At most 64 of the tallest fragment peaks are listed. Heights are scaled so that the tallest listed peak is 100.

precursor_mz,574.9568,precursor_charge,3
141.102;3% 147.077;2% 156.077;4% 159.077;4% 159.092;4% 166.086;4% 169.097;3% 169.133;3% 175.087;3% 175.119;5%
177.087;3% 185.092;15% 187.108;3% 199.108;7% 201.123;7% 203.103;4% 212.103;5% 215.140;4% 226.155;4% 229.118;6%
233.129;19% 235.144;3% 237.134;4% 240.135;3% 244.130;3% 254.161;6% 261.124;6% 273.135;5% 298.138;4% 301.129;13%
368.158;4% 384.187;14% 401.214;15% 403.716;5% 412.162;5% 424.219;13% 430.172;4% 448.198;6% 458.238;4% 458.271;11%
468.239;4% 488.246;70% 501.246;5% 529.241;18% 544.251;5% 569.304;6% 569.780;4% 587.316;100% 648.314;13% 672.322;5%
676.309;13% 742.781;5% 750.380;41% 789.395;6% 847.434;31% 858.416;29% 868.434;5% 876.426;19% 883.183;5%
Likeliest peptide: VEYHFLSPYVSPRE
Conf.: 0.99
Molecular formula: C81H115N19O23; Calculated monoisotopic mass: 1721.8413 Da; Explained intensity: 79%; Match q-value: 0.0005; Protein match: Transferrin receptor protein 1 (Tfrc, Q62351); Location: 684-697; Species: Mus musculus; Measured neutral mass: 1721.849 Da
Assignments:
- int VS-H2O, 169.097
- int SP, 185.092
- int VS, 187.108
- a2, 201.123
- b2, 229.118
- int PY-CO, 233.129
- int PR, 254.161
- int PY, 261.124
- int YH-CO, 273.135
- int YH, 301.129
- y3-NH3, 384.187
- y3, 401.214
- int EYH-H2O, 412.162
- y7²⁺, 424.219
- int EYH, 430.172
- int YHF, 448.198
- y4, 488.246
- a4, 501.246
- b4, 529.241
- y5-H2O, 569.304
- y5, 587.316
- a5, 648.314
- b5, 676.309
- y6, 750.380
- b6, 789.395
- y7, 847.434
- b7-H2O, 858.416
- b7, 876.426

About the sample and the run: No digest: the peptides were measured without adding a protease. Run on Q Exactive.